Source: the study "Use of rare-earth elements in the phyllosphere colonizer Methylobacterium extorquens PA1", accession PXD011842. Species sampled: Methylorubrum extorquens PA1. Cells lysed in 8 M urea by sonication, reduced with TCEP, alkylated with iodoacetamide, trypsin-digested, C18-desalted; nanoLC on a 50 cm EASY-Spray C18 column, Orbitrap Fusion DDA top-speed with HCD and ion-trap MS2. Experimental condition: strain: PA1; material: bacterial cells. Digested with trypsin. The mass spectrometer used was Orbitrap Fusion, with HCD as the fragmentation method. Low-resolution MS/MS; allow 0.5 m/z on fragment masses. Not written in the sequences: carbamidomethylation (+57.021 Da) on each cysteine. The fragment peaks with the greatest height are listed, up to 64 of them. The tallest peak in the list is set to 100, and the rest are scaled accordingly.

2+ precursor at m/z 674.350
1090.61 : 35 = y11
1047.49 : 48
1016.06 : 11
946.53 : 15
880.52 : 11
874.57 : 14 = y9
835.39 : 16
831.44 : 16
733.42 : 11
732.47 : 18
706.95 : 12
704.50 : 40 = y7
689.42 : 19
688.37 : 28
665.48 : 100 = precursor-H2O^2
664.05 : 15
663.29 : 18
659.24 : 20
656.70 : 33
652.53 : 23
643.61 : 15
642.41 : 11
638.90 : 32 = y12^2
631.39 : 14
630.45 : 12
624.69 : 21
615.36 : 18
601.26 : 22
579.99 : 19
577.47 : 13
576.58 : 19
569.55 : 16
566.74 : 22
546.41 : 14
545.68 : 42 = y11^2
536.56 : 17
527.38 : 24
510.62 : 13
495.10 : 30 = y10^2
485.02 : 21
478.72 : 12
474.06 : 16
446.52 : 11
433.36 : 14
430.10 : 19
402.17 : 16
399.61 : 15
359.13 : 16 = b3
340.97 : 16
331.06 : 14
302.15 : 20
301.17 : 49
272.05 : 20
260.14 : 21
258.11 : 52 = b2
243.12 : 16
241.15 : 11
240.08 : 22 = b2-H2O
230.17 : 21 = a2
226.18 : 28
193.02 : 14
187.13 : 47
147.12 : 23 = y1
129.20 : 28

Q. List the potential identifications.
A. AWTDAVKAETGAK [99%]

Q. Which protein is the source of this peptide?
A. Glutamate--tRNA ligase 2 (gltX2, A9W982), residues 395 to 407.

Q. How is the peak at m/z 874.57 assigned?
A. The signal at m/z 874.57 corresponds to y9, namely the last 9 residues (AVKAETGAK), charge 1+.

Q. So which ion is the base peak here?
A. m/z 665.48 corresponds to precursor-H2O^2, i.e. the whole peptide after loss of water.

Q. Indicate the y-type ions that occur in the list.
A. y1, y7, y9, y10, y11 and y12.